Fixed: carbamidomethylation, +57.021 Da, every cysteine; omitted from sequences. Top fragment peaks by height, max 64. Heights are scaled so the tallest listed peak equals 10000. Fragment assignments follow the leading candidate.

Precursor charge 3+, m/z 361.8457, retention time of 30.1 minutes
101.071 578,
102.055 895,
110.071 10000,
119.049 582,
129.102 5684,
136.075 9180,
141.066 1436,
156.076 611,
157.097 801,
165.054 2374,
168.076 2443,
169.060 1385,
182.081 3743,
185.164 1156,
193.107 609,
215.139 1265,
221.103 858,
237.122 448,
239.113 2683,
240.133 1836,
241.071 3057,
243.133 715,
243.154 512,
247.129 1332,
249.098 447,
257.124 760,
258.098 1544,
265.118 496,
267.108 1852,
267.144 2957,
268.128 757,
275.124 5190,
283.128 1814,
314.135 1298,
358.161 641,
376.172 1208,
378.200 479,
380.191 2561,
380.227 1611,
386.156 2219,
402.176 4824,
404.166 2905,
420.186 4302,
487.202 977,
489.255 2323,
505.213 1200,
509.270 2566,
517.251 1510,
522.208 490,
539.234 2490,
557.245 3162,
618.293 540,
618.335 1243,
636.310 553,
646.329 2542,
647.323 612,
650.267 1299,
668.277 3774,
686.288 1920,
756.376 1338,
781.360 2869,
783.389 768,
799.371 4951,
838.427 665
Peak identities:
182.081  y1
283.128  y2
420.186  y3
557.245  y4
686.288  y5
799.371  y6
265.118  y2-18
402.176  y3-18
539.234  y4-18
668.277  y5-18
781.360  y6-18
168.076  b2-18
169.060  b2-17
267.144  b3-18
268.128  b3-17
380.227  b4-18
509.270  b5-18
646.329  b6-18
783.389  b7-18
101.071  a1
129.102  internal-GV-28
157.097  internal-GV
215.139  internal-LE-28
221.103  internal-HT-18
239.113  internal-HT
243.133  internal-LE
247.129  internal-HH-28
249.098  internal-EH-18
267.108  internal-EH
275.124  internal-HH
358.161  internal-HHT-18
376.172  internal-HHT
380.191  internal-LEH
386.156  internal-EHH-18
404.166  internal-EHH
505.213  internal-EHHT
517.251  internal-LEHH
102.055  E immonium
110.071  H immonium
136.075  Y immonium
Likeliest peptide: QGVLEHHTY (confident)
Mods: none
Formula: C48H70N14O15
Calculated mass: 1082.5145 Da
Precursor mass error: +0.7 ppm
Bond coverage: 6 of 8
Observed mass: 1082.515 Da
Order not shown by the fragments: Q1-V3

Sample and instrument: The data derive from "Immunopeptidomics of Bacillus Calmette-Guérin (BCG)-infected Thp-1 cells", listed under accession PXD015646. Conditions of this sample: organism: Homo sapiens infected with Mycobacterium bovis BCG; strain: THP-1; material: macrophage-like cells (PMA-differentiated); treatment: infection with BCG-GFP; extract: HLA class I-bound peptides (W6/32 immunoprecipitation); fraction: pooled odd HPLC fractions. The samples were not digested with a protease. The spectra were recorded on Orbitrap Fusion Lumos.